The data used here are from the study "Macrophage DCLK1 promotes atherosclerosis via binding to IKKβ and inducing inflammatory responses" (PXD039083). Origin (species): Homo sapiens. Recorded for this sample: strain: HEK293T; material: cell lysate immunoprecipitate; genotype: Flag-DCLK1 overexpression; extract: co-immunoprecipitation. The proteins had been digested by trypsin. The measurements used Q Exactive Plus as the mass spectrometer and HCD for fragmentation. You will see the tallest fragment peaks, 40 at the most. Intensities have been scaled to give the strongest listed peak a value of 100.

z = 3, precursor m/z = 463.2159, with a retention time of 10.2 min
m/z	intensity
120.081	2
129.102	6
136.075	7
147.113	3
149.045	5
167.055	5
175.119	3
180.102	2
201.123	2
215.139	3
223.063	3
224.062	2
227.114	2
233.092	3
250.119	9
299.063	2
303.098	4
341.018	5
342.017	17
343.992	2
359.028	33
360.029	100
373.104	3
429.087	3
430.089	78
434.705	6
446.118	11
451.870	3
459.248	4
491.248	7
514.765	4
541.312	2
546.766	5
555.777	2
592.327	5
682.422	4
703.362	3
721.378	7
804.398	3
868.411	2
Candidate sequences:
1. NYELM[Oxidation]ESEKTK, 0.90
Precursor error: -5.6 ppm
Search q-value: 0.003
Protein's organism: Homo sapiens
Neutral mass: 1386.626 Da
Peaks accounted for: 129.102 [y(1)-H2O], 136.075 [imm Y], 147.113 [y(1)], 250.119 [a(2)], 434.705 [y(7)²⁺], 491.248 [y(8)²⁺], 546.766 [y(9)-H2O²⁺], 555.777 [y(9)²⁺], 592.327 [y(5)], 703.362 [y(6)-H2O], 721.378 [y(6)], 868.411 [y(7)]